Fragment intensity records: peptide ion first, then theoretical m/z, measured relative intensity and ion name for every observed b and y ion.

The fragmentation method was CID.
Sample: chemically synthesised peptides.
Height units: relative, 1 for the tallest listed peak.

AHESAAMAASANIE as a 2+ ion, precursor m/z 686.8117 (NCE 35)
<pre>
- 261.1445	0.03 y(2)
- 375.1874	0.02 y(3)
- 446.2245	0.02 y(4)
- 464.2031	0.01 b(10)(2+)
- 499.7216	0.01 b(11)(2+)
- 533.2566	0.08 y(5)
- 556.7431	0.20 b(12)(2+)
- 604.2937	0.18 y(6)
- 613.2852	1.00 b(13)(2+)
- 651.2932	0.01 y(13)(2+)
- 675.3308	0.01 y(7)
- 698.2927	0.03 b(7)
- 769.3298	0.05 b(8)
- 840.3669	0.16 b(9)
- 927.3989	0.05 b(10)
- 998.4360	0.04 b(11)
- 1112.4789	0.07 b(12)
</pre>

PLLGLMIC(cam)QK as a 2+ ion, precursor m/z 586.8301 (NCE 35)
<pre>
- 211.1441	0.27 b(2)
- 275.1714	0.02 y(2)
- 324.2282	0.16 b(3)
- 381.2496	0.10 b(4)
- 435.2020	0.25 y(3)
- 481.7617	0.07 y(8)(2+)
- 494.3337	0.21 b(5)
- 538.3038	0.03 y(9)(2+)
- 548.2861	0.25 y(4)
- 625.3742	0.20 b(6)
- 679.3266	0.46 y(5)
- 738.4583	0.19 b(7)
- 792.4106	0.17 y(6)
- 849.4321	0.80 y(7)
- 898.4889	0.05 b(8)
- 962.5162	1.00 y(8)
- 1026.5475	0.06 b(9)
- 1075.6002	0.08 y(9)
</pre>

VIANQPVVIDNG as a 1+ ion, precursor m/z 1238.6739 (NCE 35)
<pre>
- 398.2398	0.01 b(4)
- 526.2984	0.07 b(5)
- 623.3511	0.03 b(6)
- 713.3828	0.81 y(7)
- 722.4196	0.32 b(7)
- 821.4880	0.60 b(8)
- 841.4414	0.07 y(8)
- 934.5720	1.00 b(9)
- 955.4843	0.15 y(9)
- 1026.5215	0.35 y(10)
- 1049.5990	0.40 b(10)
- 1163.6418	0.34 b(11)
</pre>

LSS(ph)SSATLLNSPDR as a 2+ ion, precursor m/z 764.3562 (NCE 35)
<pre>
- 290.1459	0.01 y(2)
- 368.1217	0.04 b(3)
- 387.1987	0.27 y(3)
- 455.1537	0.01 b(4)
- 474.2307	0.74 y(4)
- 537.2829	0.02 y(10)(2+)
- 542.1858	0.04 b(5)
- 580.7990	0.07 y(11)(2+)
- 588.2736	0.82 y(5)
- 613.2229	0.02 b(6)
- 664.2981	0.03 y(12)(2+)
- 701.3577	1.00 y(6)
- 707.8141	0.12 y(13)(2+)
- 814.4418	0.48 y(7)
- 827.3546	0.06 b(8)
- 915.4894	0.60 y(8)
- 940.4387	0.11 b(9)
- 986.5266	0.26 y(9)
- 1054.4817	0.22 b(10)
- 1073.5586	0.17 y(10)
- 1141.5137	0.08 b(11)
- 1160.5906	0.08 y(11)
- 1238.5664	0.02 b(12)
- 1327.5890	0.02 y(12)
- 1353.5934	0.03 b(13)
</pre>

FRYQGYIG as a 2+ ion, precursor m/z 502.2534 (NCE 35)
<pre>
- 189.1234	0.09 y(2)
- 352.1867	0.01 y(3)
- 408.1954	0.07 b(6)(2+)
- 409.2082	0.06 y(4)
- 428.7192	0.10 y(7)(2+)
- 464.7374	1.00 b(7)(2+)
- 467.2401	0.03 b(3)
- 595.2987	0.05 b(4)
- 652.3202	0.02 b(5)
- 815.3835	0.31 b(6)
</pre>

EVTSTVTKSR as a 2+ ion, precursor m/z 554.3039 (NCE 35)
<pre>
- 229.1183	0.07 b(2)
- 262.1510	0.14 y(2)
- 330.1660	0.03 b(3)
- 346.2085	0.07 y(6)(2+)
- 390.2459	0.28 y(3)
- 440.2484	1.00 y(8)(2+)
- 489.7826	0.24 y(9)(2+)
- 491.2936	0.48 y(4)
- 590.3621	0.31 y(5)
- 691.4097	0.28 y(6)
- 778.4418	0.34 y(7)
- 879.4894	0.52 y(8)
</pre>

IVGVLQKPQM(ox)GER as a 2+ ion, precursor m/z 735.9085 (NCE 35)
<pre>
- 213.1598	0.03 b(2)
- 270.1812	0.24 b(3)
- 304.1616	0.03 y(2)
- 361.1830	0.15 y(3)
- 367.1685	0.03 y(6)(2+)
- 369.2496	0.29 b(4)
- 431.2160	0.06 y(7)(2+)
- 482.3337	0.24 b(5)
- 495.2453	0.06 y(8)(2+)
- 508.2184	0.12 y(4)
- 551.7873	0.32 y(9)(2+)
- 601.3215	0.12 y(10)(2+)
- 610.3923	0.29 b(6)
- 629.8323	1.00 y(11)(2+)
- 636.2770	0.06 y(5)
- 648.8527	0.06 b(12)(2+)
- 679.3665	0.35 y(12)(2+)
- 738.4872	0.03 b(7)
- 861.4247	0.97 y(7)
- 963.5986	0.03 b(9)
- 989.4833	0.71 y(8)
- 1102.5674	0.68 y(9)
- 1110.6340	0.03 b(10)
- 1258.6572	0.21 y(11)
- 1296.6980	0.12 b(12)
</pre>

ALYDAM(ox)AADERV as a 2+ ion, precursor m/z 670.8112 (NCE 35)
<pre>
- 274.1874	0.07 y(2)
- 348.1918	0.04 b(3)
- 403.2299	0.19 y(3)
- 404.1869	0.04 y(7)(2+)
- 439.7055	0.03 y(8)(2+)
- 463.2187	0.08 b(4)
- 497.2189	0.05 y(9)(2+)
- 518.2569	0.35 y(4)
- 534.2559	0.09 b(5)
- 578.7506	1.00 y(10)(2+)
- 589.2940	0.25 y(5)
- 612.2717	0.93 b(11)(2+)
- 635.2926	0.11 y(11)(2+)
- 660.3311	0.19 y(6)
- 681.2913	0.08 b(6)
- 752.3284	0.17 b(7)
- 807.3665	0.24 y(7)
- 823.3655	0.23 b(8)
- 878.4036	0.19 y(8)
- 938.3924	0.14 b(9)
- 993.4306	0.31 y(9)
- 1067.4351	0.07 b(10)
- 1156.4939	0.16 y(10)
</pre>